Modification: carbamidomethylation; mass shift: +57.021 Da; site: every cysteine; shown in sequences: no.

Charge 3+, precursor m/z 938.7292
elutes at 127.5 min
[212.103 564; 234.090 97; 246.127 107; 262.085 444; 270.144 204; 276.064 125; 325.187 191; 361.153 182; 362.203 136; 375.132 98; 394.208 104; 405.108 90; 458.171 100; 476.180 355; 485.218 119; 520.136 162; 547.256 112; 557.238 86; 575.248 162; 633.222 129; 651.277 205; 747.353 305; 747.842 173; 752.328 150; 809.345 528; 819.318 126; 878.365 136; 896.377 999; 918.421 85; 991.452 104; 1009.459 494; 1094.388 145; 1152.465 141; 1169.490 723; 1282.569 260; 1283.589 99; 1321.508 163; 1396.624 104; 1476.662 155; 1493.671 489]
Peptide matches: {"TCVDVN(deam)ECDLNPNICLSGTCENTK": 0.98}
Chemical formula: C110H180N32O46S4
Explained intensity: 87%
Backbone bonds with an ion: 18 of 23
Protein match: Fibrillin-1 (FBN1, P35555)
Position in protein: 1277-1300
Organism: Homo sapiens
Precursor neutral mass: 2813.166 Da
Residues the ladder does not order: T1-C2, N6-E7, L10-N11, N22-K24
Assigned peaks:
212.103 → internal NP
234.090 → a2
246.127 → y4++
262.085 → b2
276.064 → internal CD
325.187 → internal LNP
361.153 → b3
362.203 → y3
375.132 → internal CVD
405.108 → internal N(deam)EC
458.171 → b4-H2O
476.180 → b4
485.218 → internal PNIC
520.136 → internal N(deam)ECD
547.256 → a5
557.238 → b5-H2O
575.248 → b5
651.277 → y5
752.328 → y6
809.345 → y7
819.318 → b7
878.365 → y8-H2O
896.377 → y8
918.421 → y16++
991.452 → y9-H2O
1009.459 → y9
1094.388 → b9
1152.465 → y10-NH3
1169.490 → y10
1282.569 → y11
1321.508 → b11
1396.624 → y12
1493.671 → y13

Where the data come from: The sample derives from Homo sapiens. Sample conditions: material: omental adipose tissue; method: label-free, Q Exactive. Digestion was done with trypsin. Fragmentation mode: HCD.